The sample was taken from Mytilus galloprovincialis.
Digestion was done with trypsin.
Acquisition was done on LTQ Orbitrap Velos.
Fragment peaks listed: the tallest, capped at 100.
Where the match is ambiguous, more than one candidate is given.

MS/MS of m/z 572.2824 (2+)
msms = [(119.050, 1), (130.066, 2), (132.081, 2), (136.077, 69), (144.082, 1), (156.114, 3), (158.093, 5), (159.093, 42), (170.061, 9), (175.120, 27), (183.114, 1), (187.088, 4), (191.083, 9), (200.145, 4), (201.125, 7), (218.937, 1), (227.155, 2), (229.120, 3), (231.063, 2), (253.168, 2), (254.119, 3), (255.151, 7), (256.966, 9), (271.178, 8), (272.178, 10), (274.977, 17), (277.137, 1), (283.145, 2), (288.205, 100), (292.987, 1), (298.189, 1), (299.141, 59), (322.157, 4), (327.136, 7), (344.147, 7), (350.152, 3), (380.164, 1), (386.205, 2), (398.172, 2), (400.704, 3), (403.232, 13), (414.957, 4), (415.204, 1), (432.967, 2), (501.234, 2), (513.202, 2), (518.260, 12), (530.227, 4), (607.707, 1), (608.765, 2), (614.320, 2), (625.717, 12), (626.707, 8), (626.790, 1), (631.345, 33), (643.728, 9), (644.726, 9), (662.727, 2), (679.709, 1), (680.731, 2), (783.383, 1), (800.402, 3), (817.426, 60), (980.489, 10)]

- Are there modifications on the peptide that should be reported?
  The answer is no.

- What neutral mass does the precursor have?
  Result 1142.550 Da; calc: (m/z − 1.00728) × 2.

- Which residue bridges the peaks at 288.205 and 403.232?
  A residue mass of 115.027, that of aspartate (D), matches the observed gap of 115.027.

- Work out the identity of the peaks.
    175.120 y1
  288.205 y2
  403.232 y3
  518.260 y4
  631.345 y5
  817.426 y6
  980.489 y7
  327.136 b2
  158.093 y1-NH3
  271.178 y2-NH3
  386.205 y3-NH3
  501.234 y4-NH3
  614.320 y5-NH3
  800.402 y6-NH3
  400.704 y6-NH3++
  299.141 a2
  201.125 internal LD-CO
  229.120 internal LD
  231.063 internal DD
  322.157 internal YW-CO
  344.147 internal LDD
  350.152 internal YW
  530.227 internal WLDD
  136.077 immonium Y
  159.093 immonium W

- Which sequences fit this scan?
  YYWLDDIR - 0.99

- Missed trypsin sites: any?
  No missed sites.

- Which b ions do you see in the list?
  b2.

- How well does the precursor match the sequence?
  Referenced to the computed m/z of 572.2771, the error is +9.3 ppm.